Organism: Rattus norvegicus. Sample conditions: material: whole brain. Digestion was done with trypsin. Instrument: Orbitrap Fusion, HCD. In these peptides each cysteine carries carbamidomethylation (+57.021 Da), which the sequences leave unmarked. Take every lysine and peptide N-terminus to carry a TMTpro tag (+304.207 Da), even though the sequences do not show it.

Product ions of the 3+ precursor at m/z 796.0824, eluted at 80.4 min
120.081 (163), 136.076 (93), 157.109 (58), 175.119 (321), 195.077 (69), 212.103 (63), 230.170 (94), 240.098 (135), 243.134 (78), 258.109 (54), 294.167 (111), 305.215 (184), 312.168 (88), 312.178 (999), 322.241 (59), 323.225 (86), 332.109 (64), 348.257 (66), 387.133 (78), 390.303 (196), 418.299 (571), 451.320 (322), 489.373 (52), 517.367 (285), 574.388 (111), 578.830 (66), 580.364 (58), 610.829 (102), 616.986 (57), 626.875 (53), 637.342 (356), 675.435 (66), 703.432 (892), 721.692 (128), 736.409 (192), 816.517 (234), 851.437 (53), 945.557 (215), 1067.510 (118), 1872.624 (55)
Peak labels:
175.12  y1
312.18  y2
637.34  y5
736.41  y6
851.44  y7
1067.51  y9
418.30  b1
517.37  b2
574.39  b3
703.43  b4
816.52  b5
945.56  b6
157.11  y1-H2O
294.17  y2-H2O
390.30  a1
489.37  a2
675.44  a4
240.10  internal EQ-H2O
243.13  internal EL
258.11  internal EQ
332.11  internal SED
305.22  tag ion
Sequences that fit:
1. IVGELEQM(ox)VSEDVPLDHR [confident, 99%]
Modified residues: oxidation on M8
Bonds covered: 12 of 17
Protein: Vigilin (Hdlbp, Q9Z1A6)
Protein positions: 1120-1137
Organism: Rattus norvegicus
Measured neutral mass: 2385.225 Da
Order not shown by the fragments: Q7-V9, S10-E11, P14-D16